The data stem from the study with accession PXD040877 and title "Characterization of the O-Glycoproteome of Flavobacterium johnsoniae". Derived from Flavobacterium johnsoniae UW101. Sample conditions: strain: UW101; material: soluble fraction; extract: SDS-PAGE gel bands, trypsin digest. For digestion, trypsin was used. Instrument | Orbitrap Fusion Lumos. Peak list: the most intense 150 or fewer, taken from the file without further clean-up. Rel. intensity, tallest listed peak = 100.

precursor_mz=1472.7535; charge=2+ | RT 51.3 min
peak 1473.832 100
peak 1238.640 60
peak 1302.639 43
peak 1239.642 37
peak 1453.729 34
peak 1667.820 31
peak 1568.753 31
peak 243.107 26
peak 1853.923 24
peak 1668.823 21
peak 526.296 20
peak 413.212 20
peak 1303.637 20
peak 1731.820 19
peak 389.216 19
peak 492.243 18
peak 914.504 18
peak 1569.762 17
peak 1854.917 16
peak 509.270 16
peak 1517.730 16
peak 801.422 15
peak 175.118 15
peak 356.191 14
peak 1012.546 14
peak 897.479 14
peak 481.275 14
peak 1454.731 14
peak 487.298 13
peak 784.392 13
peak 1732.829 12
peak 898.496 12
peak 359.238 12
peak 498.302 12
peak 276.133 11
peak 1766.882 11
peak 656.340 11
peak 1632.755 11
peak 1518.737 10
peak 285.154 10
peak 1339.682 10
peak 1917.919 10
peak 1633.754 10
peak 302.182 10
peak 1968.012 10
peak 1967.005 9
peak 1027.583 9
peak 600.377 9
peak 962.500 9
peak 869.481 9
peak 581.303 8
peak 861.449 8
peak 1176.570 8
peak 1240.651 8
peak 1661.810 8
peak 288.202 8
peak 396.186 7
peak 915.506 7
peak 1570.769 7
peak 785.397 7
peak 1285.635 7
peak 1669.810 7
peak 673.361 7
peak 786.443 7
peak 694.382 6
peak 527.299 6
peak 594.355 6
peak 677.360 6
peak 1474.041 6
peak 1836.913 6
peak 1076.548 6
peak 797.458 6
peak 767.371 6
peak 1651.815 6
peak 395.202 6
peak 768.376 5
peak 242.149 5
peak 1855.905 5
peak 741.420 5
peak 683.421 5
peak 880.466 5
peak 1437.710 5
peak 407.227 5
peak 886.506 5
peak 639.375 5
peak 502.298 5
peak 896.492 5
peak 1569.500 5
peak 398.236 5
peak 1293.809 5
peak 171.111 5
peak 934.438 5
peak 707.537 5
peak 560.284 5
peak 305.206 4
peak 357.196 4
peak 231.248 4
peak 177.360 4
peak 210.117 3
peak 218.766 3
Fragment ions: 175.118 y1+ | 288.202 y2+ | 359.238 y3+ | 487.298 y4+ | 600.377 y5+ | 861.449 y7+ | 962.500 y8+ | 1076.548 y9+ | 1302.639 y11+ | 1517.730 y13+ | 1632.755 y14+ | 1731.820 y15+ | 1917.919 y17+ | 171.111 b2+ | 285.154 b3+ | 413.212 b4+ | 526.296 b5+ | 673.361 b6+ | 801.422 b7+ | 914.504 b8+ | 1027.583 b9+ | 683.421 y6-CH4SO+ | 797.458 y7-CH4SO+ | 1012.546 y9-CH4SO+ | 1238.640 y11-CH4SO+ | 1339.682 y12-CH4SO+ | 1453.729 y13-CH4SO+ | 1568.753 y14-CH4SO+ | 1667.820 y15-CH4SO+ | 1766.882 y16-CH4SO+ | 1853.923 y17-CH4SO+ | 1967.005 y18-CH4SO+ | 395.202 b4-H2O+ | 396.186 b4-NH3+ | 509.270 b5-NH3+ | 656.340 b6-NH3+ | 784.392 b7-NH3+ | 896.492 b8-H2O+ | 897.479 b8-NH3+ | 498.302 a5+ | 886.506 a8+ | 242.149 int QI | 243.107 int NQ | 276.133 int FQ | 356.191 int LNQ | 389.216 int QIF | 502.298 int IFQL | 357.196 int LNQ iso1 | 527.299 b5+ iso1 | 785.397 b7-NH3+ iso1 | 915.506 b8+ iso1 | 1239.642 y11-CH4SO+ iso1 | 1240.651 y11-CH4SO+ iso2 | 1303.637 y11+ iso1 | 1454.731 y13-CH4SO+ iso1 | 1518.737 y13+ iso1 | 1569.762 y14-CH4SO+ iso1 | 1570.769 y14-CH4SO+ iso2 | 1633.754 y14+ iso1 | 1668.823 y15-CH4SO+ iso1 | 1732.829 y15+ iso1 | 1854.917 y17-CH4SO+ iso1 | 1855.905 y17-CH4SO+ iso2 | 1968.012 y18-CH4SO+ iso1
Peptide: GLNQIFQLLSVVDNTPENTNM(+15.99)IQALR (prob. 0.99)
Elemental formula: C127H210N36O42S | Share of listed intensity explained: 73% | Protein: RagB/SusD domain protein (Fjoh_2712, A5FGD1) | Taxon: Flavobacterium johnsoniae | Residues whose order the peaks leave open: G1-L2, S10-V11, N14-T15, P16-E17, N20-M21